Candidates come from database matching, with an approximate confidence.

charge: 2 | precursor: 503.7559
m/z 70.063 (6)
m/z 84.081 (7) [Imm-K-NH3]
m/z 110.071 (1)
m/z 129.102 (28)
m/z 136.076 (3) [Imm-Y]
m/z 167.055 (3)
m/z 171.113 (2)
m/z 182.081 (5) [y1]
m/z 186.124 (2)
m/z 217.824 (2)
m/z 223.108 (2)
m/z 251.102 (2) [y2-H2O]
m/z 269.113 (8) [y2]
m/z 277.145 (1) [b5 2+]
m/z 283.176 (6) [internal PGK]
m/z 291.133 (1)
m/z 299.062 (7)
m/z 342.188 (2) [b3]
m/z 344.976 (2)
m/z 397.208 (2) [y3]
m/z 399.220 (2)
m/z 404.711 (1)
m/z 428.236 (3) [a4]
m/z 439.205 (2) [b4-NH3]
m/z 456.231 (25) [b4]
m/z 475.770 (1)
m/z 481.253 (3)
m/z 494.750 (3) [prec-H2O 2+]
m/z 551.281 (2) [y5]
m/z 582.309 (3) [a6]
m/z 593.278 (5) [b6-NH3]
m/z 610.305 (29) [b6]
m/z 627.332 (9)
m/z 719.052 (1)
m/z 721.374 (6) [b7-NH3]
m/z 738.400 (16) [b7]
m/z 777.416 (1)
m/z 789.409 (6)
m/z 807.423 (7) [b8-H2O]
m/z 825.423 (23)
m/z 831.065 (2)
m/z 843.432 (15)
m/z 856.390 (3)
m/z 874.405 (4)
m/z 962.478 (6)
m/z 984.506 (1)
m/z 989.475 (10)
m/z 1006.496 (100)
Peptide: RGQNPGKSY
Posterior probability: 0.99
Competing matches: none close
PTMs: none | Calculated mass: 1005.4992 Da | Precursor mass error: -1.9 ppm | Bond coverage: 6 of 8 | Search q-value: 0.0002 | Organism: Homo sapiens | Residues whose order the peaks leave open: R1-Q3

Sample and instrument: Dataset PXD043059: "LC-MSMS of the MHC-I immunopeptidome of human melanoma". Source species: Homo sapiens. Sample conditions: extract: MHC class I immunoprecipitated peptides. No digest: the peptides were measured without adding a protease. Acquisition instrument: orbitrap.